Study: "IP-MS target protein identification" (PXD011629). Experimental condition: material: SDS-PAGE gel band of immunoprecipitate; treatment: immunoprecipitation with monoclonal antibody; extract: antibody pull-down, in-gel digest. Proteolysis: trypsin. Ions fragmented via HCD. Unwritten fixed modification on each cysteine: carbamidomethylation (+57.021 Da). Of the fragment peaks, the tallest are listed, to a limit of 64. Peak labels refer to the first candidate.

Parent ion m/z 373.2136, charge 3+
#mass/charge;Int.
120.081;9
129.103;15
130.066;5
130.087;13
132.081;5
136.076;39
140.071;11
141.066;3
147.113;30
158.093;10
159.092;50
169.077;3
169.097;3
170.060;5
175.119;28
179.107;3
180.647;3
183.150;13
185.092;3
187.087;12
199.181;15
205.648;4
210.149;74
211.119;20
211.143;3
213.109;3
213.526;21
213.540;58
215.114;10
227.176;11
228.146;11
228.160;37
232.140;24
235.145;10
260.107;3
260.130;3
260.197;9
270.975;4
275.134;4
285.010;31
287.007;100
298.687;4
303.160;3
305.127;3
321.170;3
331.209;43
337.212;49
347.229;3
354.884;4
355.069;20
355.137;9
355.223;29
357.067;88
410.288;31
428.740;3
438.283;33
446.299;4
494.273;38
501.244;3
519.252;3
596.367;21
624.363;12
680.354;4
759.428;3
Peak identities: 136.076 [immonium Y], 158.093 [y1-17], 159.092 [immonium W], 175.119 [y1], 211.119 [b2-17], 215.114 [y2-17], 228.146 [b2], 232.140 [y2], 331.209 [y3], 410.288 [a4], 438.283 [b4], 494.273 [y4], 596.367 [a5], 624.363 [b5], 680.354 [y5]
Call: ARPIWYVGR (very high)
Mods: none
Precursor mass error: -0.2 ppm
Measured neutral mass: 1116.619 Da